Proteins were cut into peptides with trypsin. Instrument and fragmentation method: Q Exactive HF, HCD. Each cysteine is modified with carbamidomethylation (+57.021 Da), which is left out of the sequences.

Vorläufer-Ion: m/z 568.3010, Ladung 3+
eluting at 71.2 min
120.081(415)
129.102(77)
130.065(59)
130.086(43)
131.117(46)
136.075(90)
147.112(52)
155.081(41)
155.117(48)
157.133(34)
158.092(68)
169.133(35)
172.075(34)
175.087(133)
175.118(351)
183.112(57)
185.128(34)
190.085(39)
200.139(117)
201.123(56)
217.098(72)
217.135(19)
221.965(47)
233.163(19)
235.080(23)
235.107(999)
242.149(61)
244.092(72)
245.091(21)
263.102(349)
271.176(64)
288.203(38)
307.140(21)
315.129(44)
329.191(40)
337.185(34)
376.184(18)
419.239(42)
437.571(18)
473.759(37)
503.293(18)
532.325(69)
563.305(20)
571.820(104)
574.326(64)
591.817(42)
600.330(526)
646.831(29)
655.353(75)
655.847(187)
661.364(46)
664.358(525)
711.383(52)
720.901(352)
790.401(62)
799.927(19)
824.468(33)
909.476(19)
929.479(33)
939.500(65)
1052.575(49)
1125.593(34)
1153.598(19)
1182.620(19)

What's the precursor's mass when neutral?
Multiplying (m/z − 1.00728) by 3 gives a neutral mass of 1701.881 Da.

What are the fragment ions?
  175.118 y1
  288.203 y2
  419.239 y3
  532.325 y4
  661.364 y5
  473.759 y7²⁺
  571.820 y9²⁺
  600.330 y10²⁺
  664.358 y11²⁺
  720.901 y12²⁺
  263.102 b2
  376.184 b3
  158.092 y1-NH3
  271.176 y2-NH3
  929.479 y7-NH3
  563.305 y9-NH3²⁺
  1182.620 y10-NH3
  591.817 y10-NH3²⁺
  655.353 y11-H2O²⁺
  655.847 y11-NH3²⁺
  245.091 b2-H2O
  235.107 a2
  155.081 int. GP
  242.149 int. IQ
  120.081 immonium F

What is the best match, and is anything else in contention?
DFIQGPVREELMLR (confident, 99%)

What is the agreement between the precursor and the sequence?
Error -3.6 ppm vs. calculated m/z 568.3030.

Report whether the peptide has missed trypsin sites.
Missed cleavage count: 1; located after R8.

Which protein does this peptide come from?
tRNA (guanine(37)-N(1))-methyltransferase (Trmt5, Q9D0C4), residues 351 to 364.

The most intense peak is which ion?
The peak at m/z 235.107 is assigned to a2, which represents the first 2 residues (DF), charge 1+, minus CO.